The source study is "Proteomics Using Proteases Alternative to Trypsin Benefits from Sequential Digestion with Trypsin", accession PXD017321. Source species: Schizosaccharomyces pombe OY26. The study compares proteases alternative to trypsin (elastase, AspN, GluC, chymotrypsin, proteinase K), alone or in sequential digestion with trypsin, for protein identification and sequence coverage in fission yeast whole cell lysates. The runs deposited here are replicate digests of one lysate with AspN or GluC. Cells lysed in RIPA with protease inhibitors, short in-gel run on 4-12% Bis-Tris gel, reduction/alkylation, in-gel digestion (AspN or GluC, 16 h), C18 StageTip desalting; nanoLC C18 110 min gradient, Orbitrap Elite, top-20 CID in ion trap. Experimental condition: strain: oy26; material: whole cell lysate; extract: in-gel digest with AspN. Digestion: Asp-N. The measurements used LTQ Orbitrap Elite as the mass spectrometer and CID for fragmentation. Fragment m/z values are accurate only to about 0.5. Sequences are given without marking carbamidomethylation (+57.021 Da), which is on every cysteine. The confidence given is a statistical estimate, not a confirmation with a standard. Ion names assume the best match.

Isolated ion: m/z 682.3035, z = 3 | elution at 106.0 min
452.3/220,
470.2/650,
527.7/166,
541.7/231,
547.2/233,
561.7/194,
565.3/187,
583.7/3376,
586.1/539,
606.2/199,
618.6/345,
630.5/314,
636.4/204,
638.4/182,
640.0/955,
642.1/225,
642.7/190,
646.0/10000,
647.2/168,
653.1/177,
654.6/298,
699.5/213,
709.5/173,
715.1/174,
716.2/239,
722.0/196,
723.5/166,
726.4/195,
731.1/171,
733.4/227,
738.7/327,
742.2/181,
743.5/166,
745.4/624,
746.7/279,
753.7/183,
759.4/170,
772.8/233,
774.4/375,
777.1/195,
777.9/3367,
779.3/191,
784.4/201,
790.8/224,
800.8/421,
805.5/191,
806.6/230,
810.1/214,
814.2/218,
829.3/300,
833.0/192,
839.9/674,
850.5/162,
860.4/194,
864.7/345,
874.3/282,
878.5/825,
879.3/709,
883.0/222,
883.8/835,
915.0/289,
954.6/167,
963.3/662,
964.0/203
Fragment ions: 915.0 y16^2; 883.8 b16^2
Call: DTDLDGIEKGFREAMSCT
Confidence: 90%
Modifications: only the fixed ones
Intensity explained: 3%
Source protein: Probable transketolase (SPBC2G5.05, Q9URM2)
Position in protein: 226-243
Neutral mass: 2043.889 Da